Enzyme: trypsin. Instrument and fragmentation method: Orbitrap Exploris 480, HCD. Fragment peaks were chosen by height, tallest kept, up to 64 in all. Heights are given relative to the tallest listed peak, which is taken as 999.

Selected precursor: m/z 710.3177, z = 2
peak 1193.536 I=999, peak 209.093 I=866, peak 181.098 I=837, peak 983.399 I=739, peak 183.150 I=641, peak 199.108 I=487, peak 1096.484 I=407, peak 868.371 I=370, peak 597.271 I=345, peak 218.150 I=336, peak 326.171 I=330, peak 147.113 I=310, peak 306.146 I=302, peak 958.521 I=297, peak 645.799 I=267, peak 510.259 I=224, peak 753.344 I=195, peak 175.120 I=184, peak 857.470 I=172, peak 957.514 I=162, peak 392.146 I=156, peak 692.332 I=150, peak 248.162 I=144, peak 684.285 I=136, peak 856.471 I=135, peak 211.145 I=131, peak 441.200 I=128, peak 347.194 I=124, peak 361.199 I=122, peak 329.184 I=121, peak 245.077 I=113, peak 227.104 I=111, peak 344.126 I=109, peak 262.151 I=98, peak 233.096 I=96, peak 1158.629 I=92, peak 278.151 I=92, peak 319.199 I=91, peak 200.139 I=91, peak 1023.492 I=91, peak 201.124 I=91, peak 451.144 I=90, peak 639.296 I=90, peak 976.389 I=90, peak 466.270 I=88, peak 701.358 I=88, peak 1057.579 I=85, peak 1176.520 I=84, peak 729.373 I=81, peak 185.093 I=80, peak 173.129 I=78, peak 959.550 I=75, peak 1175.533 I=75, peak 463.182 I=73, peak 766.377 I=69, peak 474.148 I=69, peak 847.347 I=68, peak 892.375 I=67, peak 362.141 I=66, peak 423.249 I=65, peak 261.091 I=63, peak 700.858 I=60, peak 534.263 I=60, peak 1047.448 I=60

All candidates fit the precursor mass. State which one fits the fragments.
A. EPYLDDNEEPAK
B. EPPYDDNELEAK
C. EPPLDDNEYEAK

Which one? C, EPPLDDNEYEAK.

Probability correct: 0.99
Annotation:
147.113: y1 +K
218.150: y2 +A
347.194: y3 +E
510.259: y4 +Y
639.296: y5 +E
753.344: y6 +N
868.371: y7 +D
983.399: y8 +D
1096.484: y9 +L
1193.536: y10 +P
597.271: y10++
645.799: y11++ +P
227.104: b2 +EP
200.139: y2-H2O
201.124: y2-NH3
329.184: y3-H2O
1175.533: y10-H2O
1176.520: y10-NH3
209.093: b2-H2O
306.146: b3-H2O
534.263: b5-H2O
892.375: b8-H2O
199.108: a2
183.150: internal-PL-CO
211.145: internal-PL
326.171: internal-PLD
441.200: internal-PLDD
474.148: internal-DDNE
684.285: internal-PLDDNE